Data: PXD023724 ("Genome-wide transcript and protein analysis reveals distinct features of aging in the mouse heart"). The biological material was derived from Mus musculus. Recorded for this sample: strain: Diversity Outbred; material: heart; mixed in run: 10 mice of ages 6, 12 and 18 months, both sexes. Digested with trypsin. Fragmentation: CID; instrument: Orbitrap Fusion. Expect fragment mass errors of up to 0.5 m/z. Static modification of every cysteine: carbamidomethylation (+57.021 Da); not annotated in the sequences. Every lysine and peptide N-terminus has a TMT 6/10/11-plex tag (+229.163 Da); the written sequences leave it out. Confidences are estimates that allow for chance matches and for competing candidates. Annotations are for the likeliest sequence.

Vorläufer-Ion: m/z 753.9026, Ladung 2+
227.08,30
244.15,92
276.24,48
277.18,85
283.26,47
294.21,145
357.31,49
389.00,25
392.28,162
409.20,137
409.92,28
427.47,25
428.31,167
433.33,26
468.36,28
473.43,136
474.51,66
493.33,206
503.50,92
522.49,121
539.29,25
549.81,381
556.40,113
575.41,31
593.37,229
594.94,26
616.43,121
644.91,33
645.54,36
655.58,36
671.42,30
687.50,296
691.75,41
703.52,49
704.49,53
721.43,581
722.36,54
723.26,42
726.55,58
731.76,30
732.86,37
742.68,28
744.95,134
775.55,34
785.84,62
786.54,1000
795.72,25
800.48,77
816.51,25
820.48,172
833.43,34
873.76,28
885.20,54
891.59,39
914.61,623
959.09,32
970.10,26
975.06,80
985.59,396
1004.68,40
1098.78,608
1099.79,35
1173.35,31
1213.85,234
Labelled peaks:
y(2)+ +QF: 294.21
y(3)+ +D: 409.20
y(4)+ +L: 522.49
y(5)+ +A: 593.37
y(6)+ +Q: 721.43
y(7)+ +V: 820.48
y(8)+ +A: 891.59
y(9)+ +L: 1004.68
b(3)+ +SGE: 503.50
b(4)+ +L: 616.43
b(5)+ +A: 687.50
b(6)+ +V: 786.54
b(7)+ +Q: 914.61
b(8)+ +A: 985.59
b(9)+ +L: 1098.78
b(10)+ +D: 1213.85
y(2)-H2O+: 276.24
y(2)-NH3+: 277.18
y(3)-NH3+: 392.28
y(5)-H2O+: 575.41
y(6)-NH3+: 704.49
b(2)-NH3+: 357.31
precursor-H2O++: 744.95
y(6)+ iso1: 722.36
b(9)+ iso1: 1099.79
Sequence: SGELAVQALDQF
Estimated confidence: 99%
Intensity explained: 70%; From protein: Very long-chain specific acyl-CoA dehydrogenase, mitochondrial (Acadvl, P50544); Location: 533-544; Protein's organism: Mus musculus; Order not fixed by the main ion series: S1-E3, Q11-F12